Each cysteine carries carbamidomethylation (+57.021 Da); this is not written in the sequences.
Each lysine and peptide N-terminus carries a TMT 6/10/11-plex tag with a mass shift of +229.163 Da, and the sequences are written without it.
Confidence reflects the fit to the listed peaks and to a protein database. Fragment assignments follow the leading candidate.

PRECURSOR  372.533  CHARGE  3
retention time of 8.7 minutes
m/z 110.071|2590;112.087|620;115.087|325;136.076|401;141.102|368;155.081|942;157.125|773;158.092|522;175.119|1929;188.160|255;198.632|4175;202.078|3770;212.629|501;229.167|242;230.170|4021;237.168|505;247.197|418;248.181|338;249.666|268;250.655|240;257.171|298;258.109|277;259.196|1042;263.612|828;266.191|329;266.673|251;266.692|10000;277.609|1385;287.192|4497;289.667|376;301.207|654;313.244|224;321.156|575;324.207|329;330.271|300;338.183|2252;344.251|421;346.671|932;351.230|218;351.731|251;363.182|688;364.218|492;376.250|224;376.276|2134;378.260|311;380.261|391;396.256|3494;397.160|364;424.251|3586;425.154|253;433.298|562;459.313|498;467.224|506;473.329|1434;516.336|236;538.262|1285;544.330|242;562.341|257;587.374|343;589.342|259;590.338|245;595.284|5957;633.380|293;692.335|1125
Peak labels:
- 175.119: y1+ +R
- 338.183: y2+ +Y
- 467.224: y3+ +Q(deam)
- 538.262: y4+ +A
- 595.284: y5+ +G
- 692.335: y6+ +P
- 346.671: y6++
- 287.192: b1+ +G
- 424.251: b2+ +H
- 212.629: b2++
- 289.667: b4++ +PG
- 158.092: y1-NH3+
- 321.156: y2-NH3+
- 259.196: a1+
- 396.256: a2+
- 155.081: internal PG
- 258.109: internal GAQ(deam)
- 110.071: imm. H
- 112.087: imm. R-NH3
- 136.076: imm. Y
- 230.170: tag ion
Likeliest peptide: GHPGAQ(deam)YR
Match confidence: 99%
Could also be: none found
Theoretical neutral mass: 1114.5722 Da
Intensity explained: 51%
Backbone bonds with an ion: 7 of 7
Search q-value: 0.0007
Precursor neutral mass: 1114.577 Da
Order not fixed by the main ion series: none

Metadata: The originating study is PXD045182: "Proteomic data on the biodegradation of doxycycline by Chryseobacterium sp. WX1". Species of origin: Chryseobacterium sp. P567. The proteins underwent trypsin digestion. Fragmentation was carried out by HCD, with Orbitrap Exploris 480 as the instrument.